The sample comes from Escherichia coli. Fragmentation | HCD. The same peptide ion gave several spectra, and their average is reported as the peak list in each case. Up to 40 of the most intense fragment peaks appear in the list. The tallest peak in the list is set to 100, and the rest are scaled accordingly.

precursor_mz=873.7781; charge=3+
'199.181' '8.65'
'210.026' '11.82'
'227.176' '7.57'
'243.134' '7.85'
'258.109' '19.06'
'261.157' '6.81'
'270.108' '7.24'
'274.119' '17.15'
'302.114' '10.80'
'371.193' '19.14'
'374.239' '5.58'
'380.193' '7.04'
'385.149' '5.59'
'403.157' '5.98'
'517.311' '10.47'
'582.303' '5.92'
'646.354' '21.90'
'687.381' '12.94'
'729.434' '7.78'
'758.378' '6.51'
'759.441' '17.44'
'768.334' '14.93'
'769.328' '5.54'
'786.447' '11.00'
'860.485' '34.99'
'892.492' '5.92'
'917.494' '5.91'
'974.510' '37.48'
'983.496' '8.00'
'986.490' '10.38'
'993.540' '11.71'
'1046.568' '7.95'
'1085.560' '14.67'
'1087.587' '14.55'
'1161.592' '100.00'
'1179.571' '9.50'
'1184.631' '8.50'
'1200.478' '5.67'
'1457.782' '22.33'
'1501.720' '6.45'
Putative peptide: ELHMEQPGDYC[+210.1984]ITYNGALVQK
Conf.: fairly confident, 90%
Modified residues: myristoylation on C11 | Molecular formula: C119H187N27O35S2 | Share of listed intensity explained: 14% | Bonds covered: 8 of 20 | Protein match: Sugar phosphatase YidA (yidA, P0A8Y5) | Taxon: Escherichia coli
Interpreted peaks: [(768.33, "b6"), (993.54, "y9"), (243.13, "b2"), (729.43, "y7"), (380.19, "b3"), (892.49, "y8"), (917.49, "y15-H2O++"), (1200.48, "b10"), (374.24, "y3"), (769.33, "b6 M+1")]